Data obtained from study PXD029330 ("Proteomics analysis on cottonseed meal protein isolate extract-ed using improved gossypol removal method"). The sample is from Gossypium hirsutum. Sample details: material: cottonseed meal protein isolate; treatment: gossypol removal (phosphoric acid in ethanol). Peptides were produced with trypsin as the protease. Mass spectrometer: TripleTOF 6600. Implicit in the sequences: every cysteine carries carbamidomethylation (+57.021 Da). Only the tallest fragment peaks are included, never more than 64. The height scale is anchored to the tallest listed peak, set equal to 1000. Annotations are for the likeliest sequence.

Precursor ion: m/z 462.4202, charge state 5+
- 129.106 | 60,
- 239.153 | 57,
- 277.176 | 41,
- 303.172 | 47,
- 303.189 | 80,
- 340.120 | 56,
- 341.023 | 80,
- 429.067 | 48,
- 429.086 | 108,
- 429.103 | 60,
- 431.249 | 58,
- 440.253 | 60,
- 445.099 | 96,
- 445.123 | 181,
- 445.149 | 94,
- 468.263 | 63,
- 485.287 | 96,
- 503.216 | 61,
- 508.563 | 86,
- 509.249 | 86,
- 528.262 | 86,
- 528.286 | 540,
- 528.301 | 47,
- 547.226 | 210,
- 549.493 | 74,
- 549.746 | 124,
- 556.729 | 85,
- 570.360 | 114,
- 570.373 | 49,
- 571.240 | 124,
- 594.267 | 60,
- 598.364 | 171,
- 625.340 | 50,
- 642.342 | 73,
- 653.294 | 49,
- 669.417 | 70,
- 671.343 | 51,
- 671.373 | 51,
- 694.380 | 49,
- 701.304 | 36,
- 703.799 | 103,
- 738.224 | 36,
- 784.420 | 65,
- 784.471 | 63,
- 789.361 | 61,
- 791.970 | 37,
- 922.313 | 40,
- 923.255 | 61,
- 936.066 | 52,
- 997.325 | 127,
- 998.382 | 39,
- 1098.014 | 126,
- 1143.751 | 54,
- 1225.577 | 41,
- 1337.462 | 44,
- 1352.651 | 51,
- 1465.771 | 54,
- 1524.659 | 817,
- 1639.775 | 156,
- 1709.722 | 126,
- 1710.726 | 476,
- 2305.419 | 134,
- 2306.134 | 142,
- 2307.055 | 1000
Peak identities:
| m/z | ion |
|---|---|
| 594.267 | y14(3+) |
| 1098.014 | y18(2+) |
| 528.262 | b5 |
| 784.420 | b7 |
| 1524.659 | b13 |
Plausible peptides: {"LADVEKQYNECSSSLNWHK": 0.60}
Neutral mass: 2307.065 Da